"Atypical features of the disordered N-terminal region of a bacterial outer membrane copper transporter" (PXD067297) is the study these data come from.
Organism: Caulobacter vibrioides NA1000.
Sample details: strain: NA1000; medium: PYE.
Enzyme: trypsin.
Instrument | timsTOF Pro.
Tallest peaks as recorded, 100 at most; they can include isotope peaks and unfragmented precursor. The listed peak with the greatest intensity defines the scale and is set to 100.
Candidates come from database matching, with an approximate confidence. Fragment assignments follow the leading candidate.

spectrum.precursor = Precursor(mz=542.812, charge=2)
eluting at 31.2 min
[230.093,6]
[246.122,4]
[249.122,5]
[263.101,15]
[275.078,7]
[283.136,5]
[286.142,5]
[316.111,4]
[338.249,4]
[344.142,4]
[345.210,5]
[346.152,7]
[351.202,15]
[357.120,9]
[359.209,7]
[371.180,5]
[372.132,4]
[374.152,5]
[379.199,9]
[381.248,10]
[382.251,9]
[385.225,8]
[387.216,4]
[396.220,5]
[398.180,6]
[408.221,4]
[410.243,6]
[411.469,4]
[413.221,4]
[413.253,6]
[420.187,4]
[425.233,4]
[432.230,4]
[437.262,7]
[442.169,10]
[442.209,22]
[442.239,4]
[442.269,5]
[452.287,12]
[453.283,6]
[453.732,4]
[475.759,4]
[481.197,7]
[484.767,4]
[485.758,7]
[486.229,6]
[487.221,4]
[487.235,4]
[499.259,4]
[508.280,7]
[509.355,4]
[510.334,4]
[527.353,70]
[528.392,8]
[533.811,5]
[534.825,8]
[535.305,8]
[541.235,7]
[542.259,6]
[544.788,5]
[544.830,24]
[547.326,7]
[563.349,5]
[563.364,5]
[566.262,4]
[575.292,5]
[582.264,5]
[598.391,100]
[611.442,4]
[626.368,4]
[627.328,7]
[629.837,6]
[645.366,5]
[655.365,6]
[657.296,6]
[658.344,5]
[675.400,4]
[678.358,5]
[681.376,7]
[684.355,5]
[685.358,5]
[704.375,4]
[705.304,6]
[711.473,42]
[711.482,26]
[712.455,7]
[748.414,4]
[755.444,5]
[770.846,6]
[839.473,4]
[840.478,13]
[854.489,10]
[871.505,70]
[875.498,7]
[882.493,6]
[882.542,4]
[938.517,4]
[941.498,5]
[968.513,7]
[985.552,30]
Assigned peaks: 527.353: y5, 598.391: y6, 711.473: y7, 871.505: y8, 985.552: y9, 374.152: b3, 938.517: b9, 510.334: y5-17, 854.489: y8-17, 968.513: y9-17, 484.767: y9-17(2+), 357.120: b3-17, 346.152: a3, 533.811: p-18(2+), 381.248: int PGLI, 442.209: int C(cam)IAP
Candidates, best first:
* VNC(cam)IAPGLIK	99%
Mods: carbamidomethylation on C3
Molecular formula: C48H85N13O13S
Cleavages seen: 6 of 9
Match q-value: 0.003
Protein's organism: Caulobacter vibrioides
Neutral mass: 1083.609 Da
Order not fixed by the main ion series: P6-I9